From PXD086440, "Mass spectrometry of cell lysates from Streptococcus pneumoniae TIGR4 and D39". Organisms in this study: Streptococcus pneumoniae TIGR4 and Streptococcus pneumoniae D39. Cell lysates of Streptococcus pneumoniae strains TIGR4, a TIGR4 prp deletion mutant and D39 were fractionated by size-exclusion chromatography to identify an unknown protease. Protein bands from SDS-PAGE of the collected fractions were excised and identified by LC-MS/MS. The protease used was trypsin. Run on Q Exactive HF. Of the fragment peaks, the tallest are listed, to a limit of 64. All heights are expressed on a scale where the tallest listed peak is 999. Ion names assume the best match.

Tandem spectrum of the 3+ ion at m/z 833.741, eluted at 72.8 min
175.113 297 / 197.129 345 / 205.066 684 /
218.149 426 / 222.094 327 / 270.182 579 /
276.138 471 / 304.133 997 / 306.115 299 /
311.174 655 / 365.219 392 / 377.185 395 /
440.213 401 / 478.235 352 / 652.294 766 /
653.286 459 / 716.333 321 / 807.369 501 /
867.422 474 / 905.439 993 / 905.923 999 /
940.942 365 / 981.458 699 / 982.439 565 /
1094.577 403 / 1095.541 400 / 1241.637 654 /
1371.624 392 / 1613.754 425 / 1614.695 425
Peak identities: [(218.149, "y2"), (270.182, "internal GVL"), (304.133, "internal M(+15.99)GV"), (311.174, "internal PVN"), (365.219, "y3"), (440.213, "internal PVNE"), (652.294, "y6"), (807.369, "y14^2"), (867.422, "y8"), (905.439, "y16^2"), (940.942, "y17^2"), (981.458, "y9"), (1241.637, "y11"), (1613.754, "y14")]
Candidates:
1) TTM(+15.99)GVLAPVNEEFLNSKGDDFAK - 0.90
Modified residues: oxidation on M3
Monoisotopic mass: 2498.1999 Da
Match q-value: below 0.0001
Precursor neutral mass: 2498.201 Da
Order taken from the database: T1-L6, P8-V9, N10-E12, F13-L14, S16-K17, G18-D20, A22-K23